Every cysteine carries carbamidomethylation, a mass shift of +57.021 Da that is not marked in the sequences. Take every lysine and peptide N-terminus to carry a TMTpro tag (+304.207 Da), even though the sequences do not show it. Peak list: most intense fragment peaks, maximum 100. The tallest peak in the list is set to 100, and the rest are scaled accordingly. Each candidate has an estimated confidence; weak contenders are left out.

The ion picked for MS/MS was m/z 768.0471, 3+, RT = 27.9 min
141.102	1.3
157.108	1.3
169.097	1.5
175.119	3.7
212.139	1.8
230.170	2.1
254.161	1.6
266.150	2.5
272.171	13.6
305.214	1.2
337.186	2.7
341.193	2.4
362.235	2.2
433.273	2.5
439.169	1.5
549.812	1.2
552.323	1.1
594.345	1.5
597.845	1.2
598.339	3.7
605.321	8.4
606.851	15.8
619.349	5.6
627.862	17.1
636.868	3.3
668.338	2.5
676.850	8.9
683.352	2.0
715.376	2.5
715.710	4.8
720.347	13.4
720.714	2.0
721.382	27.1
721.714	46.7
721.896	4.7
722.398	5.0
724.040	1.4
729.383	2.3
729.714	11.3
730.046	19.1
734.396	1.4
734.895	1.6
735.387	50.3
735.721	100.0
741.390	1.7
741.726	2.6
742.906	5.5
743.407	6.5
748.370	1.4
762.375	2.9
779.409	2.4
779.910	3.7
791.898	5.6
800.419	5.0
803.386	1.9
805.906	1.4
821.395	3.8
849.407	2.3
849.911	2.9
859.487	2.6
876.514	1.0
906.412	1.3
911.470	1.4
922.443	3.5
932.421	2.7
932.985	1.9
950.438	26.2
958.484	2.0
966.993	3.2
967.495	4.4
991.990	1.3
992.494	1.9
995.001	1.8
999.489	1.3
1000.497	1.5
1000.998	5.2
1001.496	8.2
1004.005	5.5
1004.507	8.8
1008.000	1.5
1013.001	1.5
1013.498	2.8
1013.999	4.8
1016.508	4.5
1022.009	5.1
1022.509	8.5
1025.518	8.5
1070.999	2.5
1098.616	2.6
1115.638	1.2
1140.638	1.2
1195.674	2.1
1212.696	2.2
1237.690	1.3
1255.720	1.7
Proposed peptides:
1. GAGDDTEPPAAPARPRS[Phospho]PR | almost certain
Modifications: phosphorylation on S17; Monoisotopic mass: 2301.1188 Da; Share of listed intensity explained: 54%; Bonds covered: 11 of 18; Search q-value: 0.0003; Order not shown by the fragments: G3-D4, P8-A11, P12-R14, P15-R16
Fragment annotation: 175.119 y1, 272.171 y2, 439.169 y3, 1016.508 y8, 676.850 y12^2, 791.898 y14^2, 849.407 y15^2, 362.235 b1, 433.273 b2, 605.321 b4, 720.347 b5, 821.395 b6, 950.438 b7, 805.906 b14^2, 157.108 y1-18, 254.161 y2-18, 341.193 y3-98, 594.345 y5-98, 999.489 y8-17, 627.862 y12-98^2, 668.338 y12-17^2, 742.906 y14-98^2, 800.419 y15-98^2, 803.386 b6-18, 932.421 b7-18, 966.993 b17-98^2, 922.443 a7, 735.387 precursor-98^3, 762.375 precursor-17^3, 266.150 internal PPA, 337.186 internal PPAA, 305.214 tag ion, 735.721 precursor-98^3 13C, 743.407 y14-98^2 13C, 849.911 y15^2 13C, 967.495 b17-98^2 13C, 1000.497 y8-17 13C

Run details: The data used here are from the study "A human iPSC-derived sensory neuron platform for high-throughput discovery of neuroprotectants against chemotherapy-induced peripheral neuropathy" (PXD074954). The biological source of the sample is Homo sapiens. Conditions of this sample: run type: fraction series; extract: Fe-NTA phosphopeptide enrichment; fraction: 7. enzyme=trypsin. Spectra were recorded on Orbitrap Ascend using HCD fragmentation.